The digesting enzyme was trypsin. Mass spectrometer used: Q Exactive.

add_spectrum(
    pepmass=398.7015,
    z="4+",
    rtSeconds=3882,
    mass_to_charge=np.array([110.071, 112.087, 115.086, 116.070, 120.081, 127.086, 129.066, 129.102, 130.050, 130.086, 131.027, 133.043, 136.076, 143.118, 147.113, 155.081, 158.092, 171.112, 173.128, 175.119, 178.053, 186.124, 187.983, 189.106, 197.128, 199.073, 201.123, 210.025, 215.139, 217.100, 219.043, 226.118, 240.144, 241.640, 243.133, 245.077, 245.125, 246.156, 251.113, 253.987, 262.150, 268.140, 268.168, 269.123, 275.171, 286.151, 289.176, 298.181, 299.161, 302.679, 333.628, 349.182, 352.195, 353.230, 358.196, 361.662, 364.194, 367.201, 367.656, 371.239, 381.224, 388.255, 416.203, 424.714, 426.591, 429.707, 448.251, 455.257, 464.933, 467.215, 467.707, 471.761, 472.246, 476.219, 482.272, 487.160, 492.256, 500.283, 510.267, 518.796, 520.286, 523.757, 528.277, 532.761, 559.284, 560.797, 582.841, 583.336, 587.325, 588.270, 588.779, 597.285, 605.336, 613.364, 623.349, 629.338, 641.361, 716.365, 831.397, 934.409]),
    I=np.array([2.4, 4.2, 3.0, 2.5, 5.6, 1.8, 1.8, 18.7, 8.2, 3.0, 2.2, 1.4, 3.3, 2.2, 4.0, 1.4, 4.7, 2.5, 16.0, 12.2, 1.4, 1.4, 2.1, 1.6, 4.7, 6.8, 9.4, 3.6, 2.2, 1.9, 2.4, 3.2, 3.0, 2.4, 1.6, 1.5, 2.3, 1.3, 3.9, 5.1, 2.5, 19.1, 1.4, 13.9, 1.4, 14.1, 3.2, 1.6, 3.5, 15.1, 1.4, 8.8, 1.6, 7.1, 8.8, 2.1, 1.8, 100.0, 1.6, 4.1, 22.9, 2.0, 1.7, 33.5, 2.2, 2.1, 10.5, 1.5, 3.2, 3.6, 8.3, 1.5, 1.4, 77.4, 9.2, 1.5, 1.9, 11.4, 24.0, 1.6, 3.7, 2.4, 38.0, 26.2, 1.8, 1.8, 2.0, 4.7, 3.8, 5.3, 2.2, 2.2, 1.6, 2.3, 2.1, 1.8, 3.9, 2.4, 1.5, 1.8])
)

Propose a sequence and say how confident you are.
ERLELCDERVSSR (99%)

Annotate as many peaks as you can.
{"immonium R-17": 112.087, "y1-17": 158.092, "y1": 175.119, "internal LC-28": 189.106, "internal LE-28": 215.139, "internal LC": 217.100, "internal CD": 219.043, "internal LE": 243.133, "internal DE": 245.077, "y2-17": 245.125, "y2": 262.150, "b2-18": 268.140, "b2-17": 269.123, "b2": 286.151, "y5^2": 302.679, "y3": 349.182, "y6-18^2": 358.196, "y6^2": 367.201, "a3": 371.239, "b3-18": 381.224, "y7-17^2": 416.203, "y7^2": 424.714, "y4": 448.251, "y8-18^2": 467.215, "y8-17^2": 467.707, "y8^2": 476.219, "a4": 500.283, "b4-18": 510.267, "y9-18^2": 523.757, "b4": 528.277, "y9^2": 532.761, "y5-17": 587.325, "y10^2": 597.285, "a5": 613.364, "b5-18": 623.349, "b5": 641.361, "y6-17": 716.365, "y7-17": 831.397, "y8-17": 934.409}

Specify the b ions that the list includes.
b2, b4 and b5.

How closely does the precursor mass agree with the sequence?
Theoretical m/z = 398.7019, thus error = -0.9 ppm.

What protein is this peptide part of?
Cytochrome b-c1 complex subunit 6, mitochondrial (UQCRH, P07919, Homo sapiens), residues 48 to 60.

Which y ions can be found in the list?
y1, y2, y3, y4, y5, y6, y7, y8, y9 and y10.